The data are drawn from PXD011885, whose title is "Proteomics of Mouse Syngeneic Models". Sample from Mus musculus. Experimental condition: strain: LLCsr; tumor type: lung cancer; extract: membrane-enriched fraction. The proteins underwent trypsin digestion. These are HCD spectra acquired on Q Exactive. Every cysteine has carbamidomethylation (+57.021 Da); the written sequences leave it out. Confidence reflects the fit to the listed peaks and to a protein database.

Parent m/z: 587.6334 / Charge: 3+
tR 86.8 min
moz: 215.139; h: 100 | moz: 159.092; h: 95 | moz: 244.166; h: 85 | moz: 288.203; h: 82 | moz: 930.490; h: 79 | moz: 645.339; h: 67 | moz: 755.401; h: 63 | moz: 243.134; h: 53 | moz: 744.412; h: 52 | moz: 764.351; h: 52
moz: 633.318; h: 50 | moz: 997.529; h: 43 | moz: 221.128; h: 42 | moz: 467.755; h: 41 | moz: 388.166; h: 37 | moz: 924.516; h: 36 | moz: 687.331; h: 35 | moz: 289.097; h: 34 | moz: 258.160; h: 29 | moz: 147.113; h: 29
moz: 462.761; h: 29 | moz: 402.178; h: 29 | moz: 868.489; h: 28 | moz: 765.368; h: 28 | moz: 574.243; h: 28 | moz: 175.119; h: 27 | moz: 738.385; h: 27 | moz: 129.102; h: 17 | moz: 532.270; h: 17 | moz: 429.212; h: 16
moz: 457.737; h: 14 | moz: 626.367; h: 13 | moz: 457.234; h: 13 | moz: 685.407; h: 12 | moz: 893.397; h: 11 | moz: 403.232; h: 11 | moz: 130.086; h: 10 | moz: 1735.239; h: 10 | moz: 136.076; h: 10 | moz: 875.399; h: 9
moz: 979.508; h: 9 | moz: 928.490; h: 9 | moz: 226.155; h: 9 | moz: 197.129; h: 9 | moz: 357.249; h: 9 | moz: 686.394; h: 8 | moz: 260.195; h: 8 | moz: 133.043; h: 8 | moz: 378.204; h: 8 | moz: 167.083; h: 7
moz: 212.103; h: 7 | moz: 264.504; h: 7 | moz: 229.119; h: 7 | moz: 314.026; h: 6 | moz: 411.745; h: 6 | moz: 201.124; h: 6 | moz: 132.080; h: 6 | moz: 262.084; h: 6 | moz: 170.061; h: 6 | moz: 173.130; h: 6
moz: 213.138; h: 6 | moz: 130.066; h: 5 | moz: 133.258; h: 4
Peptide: QLRVEELEMTEDIR (confident)
Chemical formula: C73H125N21O27S
Precursor mass error: +0.5 ppm
Explained intensity: 28%
Bond coverage: 9 of 13
Protein match: Golgi apparatus protein 1 (Glg1, Q61543)
Location: 800-813
Order not fixed by the main ion series: Q1-E5
Labelled peaks:
moz: 215.139; h: 100; label: unknown | moz: 159.092; h: 95; label: unknown | moz: 244.166; h: 85; label: unknown | moz: 288.203; h: 82; label: y(2) | moz: 930.490; h: 79; label: unknown | moz: 645.339; h: 67; label: unknown | moz: 755.401; h: 63; label: b(6) | moz: 243.134; h: 53; label: unknown | moz: 744.412; h: 52; label: unknown | moz: 764.351; h: 52; label: y(6)
moz: 633.318; h: 50; label: y(5) | moz: 997.529; h: 43; label: b(8) | moz: 221.128; h: 42; label: unknown | moz: 467.755; h: 41; label: unknown | moz: 388.166; h: 37; label: unknown | moz: 924.516; h: 36; label: unknown | moz: 687.331; h: 35; label: unknown | moz: 289.097; h: 34; label: unknown | moz: 258.160; h: 29; label: unknown | moz: 147.113; h: 29; label: unknown
moz: 462.761; h: 29; label: unknown | moz: 402.178; h: 29; label: unknown | moz: 868.489; h: 28; label: b(7) | moz: 765.368; h: 28; label: unknown | moz: 574.243; h: 28; label: unknown | moz: 175.119; h: 27; label: y(1) | moz: 738.385; h: 27; label: b(6)-NH3 | moz: 129.102; h: 17; label: unknown | moz: 532.270; h: 17; label: y(4) | moz: 429.212; h: 16; label: unknown
moz: 457.737; h: 14; label: unknown | moz: 626.367; h: 13; label: b(5) | moz: 457.234; h: 13; label: unknown | moz: 685.407; h: 12; label: unknown | moz: 893.397; h: 11; label: y(7) | moz: 403.232; h: 11; label: y(3) | moz: 130.086; h: 10; label: unknown | moz: 1735.239; h: 10; label: unknown | moz: 136.076; h: 10; label: unknown | moz: 875.399; h: 9; label: y(7)-H2O
moz: 979.508; h: 9; label: b(8)-H2O | moz: 928.490; h: 9; label: unknown | moz: 226.155; h: 9; label: unknown | moz: 197.129; h: 9; label: unknown | moz: 357.249; h: 9; label: unknown | moz: 686.394; h: 8; label: unknown | moz: 260.195; h: 8; label: unknown | moz: 133.043; h: 8; label: unknown | moz: 378.204; h: 8; label: b(6)++ | moz: 167.083; h: 7; label: unknown
moz: 212.103; h: 7; label: unknown | moz: 264.504; h: 7; label: unknown | moz: 229.119; h: 7; label: unknown | moz: 314.026; h: 6; label: unknown | moz: 411.745; h: 6; label: unknown | moz: 201.124; h: 6; label: unknown | moz: 132.080; h: 6; label: unknown | moz: 262.084; h: 6; label: unknown | moz: 170.061; h: 6; label: unknown | moz: 173.130; h: 6; label: unknown
moz: 213.138; h: 6; label: unknown | moz: 130.066; h: 5; label: unknown | moz: 133.258; h: 4; label: unknown
Likely interfering peptide: LEWVCQIPK (2+, m/z 586.81): 147.11 is y(1), 243.13 is b(2), 244.17 is y(2), 357.25 is y(3), 429.21 is b(3), 645.34 is y(5), 930.49 is y(7)